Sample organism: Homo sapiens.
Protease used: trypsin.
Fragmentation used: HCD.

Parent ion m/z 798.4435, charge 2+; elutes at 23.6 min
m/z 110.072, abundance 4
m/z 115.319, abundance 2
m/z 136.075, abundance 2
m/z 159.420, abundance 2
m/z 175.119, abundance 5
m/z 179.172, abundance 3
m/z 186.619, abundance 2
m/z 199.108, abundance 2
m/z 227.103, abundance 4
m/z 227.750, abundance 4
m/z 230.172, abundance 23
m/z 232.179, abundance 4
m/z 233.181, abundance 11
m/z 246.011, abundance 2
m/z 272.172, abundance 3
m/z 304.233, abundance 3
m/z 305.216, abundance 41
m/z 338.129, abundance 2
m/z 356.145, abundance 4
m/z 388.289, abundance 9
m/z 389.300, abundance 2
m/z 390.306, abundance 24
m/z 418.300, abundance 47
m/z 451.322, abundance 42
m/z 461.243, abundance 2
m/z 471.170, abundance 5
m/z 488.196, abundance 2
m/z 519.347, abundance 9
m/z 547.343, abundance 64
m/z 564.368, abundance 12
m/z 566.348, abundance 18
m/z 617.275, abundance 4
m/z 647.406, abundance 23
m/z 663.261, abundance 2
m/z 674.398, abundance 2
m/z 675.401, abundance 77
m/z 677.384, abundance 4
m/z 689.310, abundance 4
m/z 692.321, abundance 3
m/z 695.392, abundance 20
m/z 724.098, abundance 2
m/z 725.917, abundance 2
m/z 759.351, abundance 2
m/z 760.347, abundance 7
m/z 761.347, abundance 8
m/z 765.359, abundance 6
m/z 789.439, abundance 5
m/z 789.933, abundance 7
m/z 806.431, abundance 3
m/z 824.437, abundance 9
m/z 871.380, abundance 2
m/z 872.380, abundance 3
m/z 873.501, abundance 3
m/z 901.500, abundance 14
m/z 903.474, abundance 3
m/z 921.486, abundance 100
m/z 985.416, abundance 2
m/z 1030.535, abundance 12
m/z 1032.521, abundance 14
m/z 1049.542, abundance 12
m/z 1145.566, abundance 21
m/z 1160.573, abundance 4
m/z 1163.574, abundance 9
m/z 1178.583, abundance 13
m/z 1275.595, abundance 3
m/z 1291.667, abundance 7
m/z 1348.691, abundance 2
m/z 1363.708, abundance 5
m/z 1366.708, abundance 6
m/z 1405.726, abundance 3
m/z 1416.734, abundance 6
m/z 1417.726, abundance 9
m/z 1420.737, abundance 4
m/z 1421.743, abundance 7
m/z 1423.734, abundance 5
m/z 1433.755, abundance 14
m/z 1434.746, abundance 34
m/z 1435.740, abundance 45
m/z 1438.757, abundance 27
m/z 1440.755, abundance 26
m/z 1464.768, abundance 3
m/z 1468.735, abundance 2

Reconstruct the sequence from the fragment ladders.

Neutral precursor mass: 1594.872 Da, from m/z 798.4435 at charge 2+.

y ions read from the C-terminal end; the starting point is water plus a proton (19.018):
y1 451.322: +432.304 = K(+304.21)
y2 566.348: +115.026 = D
y3 695.392: +129.044 = E
y4 824.437: +129.045 = E
y5 921.486: +97.049 = P
y6 1049.542: +128.056 = Q
y7 1178.583: +129.041 = E
From: last y ion; to: whole peptide (MH+); difference: 417.30 = L/I with the terminal +304.21

From the N-terminus, the b series, with one proton (1.007) as its origin:
b1 418.300: +417.293 = L/I with the terminal +304.21
b2 547.343: +129.043 = E
b3 675.401: +128.058 = Q
b5 901.500: +226.099 = a mass that would fit E + P
b6 1030.535: +129.035 = E
b7 1145.566: +115.031 = D
Whole peptide (MH+, less water) minus the last b ion: 432.30 = K(+304.21)

Result: [TMTpro]-LEQPEEDK[TMTpro], 1594.870 Da (calculated). Caveat: nothing in these steps tells L from I.

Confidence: very high, 99%
Interpreted peaks:
199.108	internal PE-CO
227.103	internal PE
305.216	tag ion
356.145	internal PEE
390.306	a1
418.300	b1
451.322	y1
461.243	y5++
471.170	internal PEED
519.347	a2
547.343	b2
566.348	y2
647.406	a3
675.401	b3
677.384	y3-H2O
695.392	y3
789.439	parent-H2O++
789.933	parent-NH3++
806.431	y4-H2O
824.437	y4
873.501	a5
901.500	b5
903.474	y5-H2O
921.486	y5
1030.535	b6
1032.521	y6-NH3
1049.542	y6
1145.566	b7
1160.573	y7-H2O
1178.583	y7